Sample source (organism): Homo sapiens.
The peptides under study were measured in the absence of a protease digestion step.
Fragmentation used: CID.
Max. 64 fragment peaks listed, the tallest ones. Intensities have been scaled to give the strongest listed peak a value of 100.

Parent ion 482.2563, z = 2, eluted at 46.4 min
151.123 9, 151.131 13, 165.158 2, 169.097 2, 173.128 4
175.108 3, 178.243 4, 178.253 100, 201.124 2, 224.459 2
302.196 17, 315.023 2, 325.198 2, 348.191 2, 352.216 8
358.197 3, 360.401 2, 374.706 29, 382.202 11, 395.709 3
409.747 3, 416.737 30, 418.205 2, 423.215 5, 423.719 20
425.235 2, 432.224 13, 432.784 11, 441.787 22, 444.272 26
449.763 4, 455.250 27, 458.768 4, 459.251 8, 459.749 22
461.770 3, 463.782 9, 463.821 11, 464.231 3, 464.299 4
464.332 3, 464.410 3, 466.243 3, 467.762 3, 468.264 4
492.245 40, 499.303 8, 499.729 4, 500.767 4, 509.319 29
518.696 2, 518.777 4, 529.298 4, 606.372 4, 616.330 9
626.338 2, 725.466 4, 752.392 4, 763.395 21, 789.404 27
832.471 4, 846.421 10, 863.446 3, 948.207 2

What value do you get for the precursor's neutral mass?
It comes to 962.498 Da, via (m/z − 1.00728) × 2.

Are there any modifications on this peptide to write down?
Negative.

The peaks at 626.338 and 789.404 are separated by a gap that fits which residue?
That is a gap of 163.066, so it matches tyrosine (Y) (residue mass 163.063).

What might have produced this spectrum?
#1 RPAFPGYGV | 98%

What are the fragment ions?
  175.108 y2+
  325.198 b3+
  423.719 b8++
  492.245 y5+
  626.338 b6+
  789.404 b7+
  846.421 b8+
Probable co-eluting peptide: SLFSGKPEV (2+), giving b2+ 201.124, b3+ 348.191, y5+ 529.298, y6+ 616.330, y7+ 763.395